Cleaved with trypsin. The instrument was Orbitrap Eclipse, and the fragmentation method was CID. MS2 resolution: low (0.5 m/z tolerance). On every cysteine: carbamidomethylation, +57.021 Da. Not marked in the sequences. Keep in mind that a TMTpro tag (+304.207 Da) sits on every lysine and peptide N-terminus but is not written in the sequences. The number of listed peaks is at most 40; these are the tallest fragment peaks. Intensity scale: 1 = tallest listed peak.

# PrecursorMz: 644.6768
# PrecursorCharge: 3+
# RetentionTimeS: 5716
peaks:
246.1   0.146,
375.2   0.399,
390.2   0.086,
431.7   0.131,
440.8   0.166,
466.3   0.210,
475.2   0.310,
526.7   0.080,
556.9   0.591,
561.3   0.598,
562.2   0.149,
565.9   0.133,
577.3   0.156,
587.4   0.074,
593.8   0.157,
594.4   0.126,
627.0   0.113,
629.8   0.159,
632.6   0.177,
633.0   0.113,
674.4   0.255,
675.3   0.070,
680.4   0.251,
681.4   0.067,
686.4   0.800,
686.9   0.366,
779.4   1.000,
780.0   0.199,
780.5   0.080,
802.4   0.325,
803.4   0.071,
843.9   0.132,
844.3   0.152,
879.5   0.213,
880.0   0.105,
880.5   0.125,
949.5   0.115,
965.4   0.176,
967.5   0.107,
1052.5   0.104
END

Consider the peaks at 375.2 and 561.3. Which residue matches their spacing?
A difference of 186.1 is observed; it matches tryptophan (W), residue mass 186.1.

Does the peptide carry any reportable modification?
The answer is no.

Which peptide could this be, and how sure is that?
DFIVTSYQLWEAR
Certainty: 99%

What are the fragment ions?
246.1 y2
375.2 y3
390.2 b4++
440.8 b5++
475.2 b6-H2O++
526.7 y8++
556.9 b7-H2O++
561.3 y4
562.2 y4 13C
565.9 b7++
577.3 y9++
627.0 y10++
629.8 b8++
674.4 y5
675.3 y5 13C
680.4 b3
681.4 b3 13C
686.4 b9++
779.4 b4 or b10++
802.4 y6
803.4 y6 13C
844.3 b11++
879.5 b12++
949.5 b6-H2O
965.4 y7
967.5 b6
1052.5 y8

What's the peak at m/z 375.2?
m/z 375.2 is due to y3, that is, the last 3 residues (EAR), charge 1+.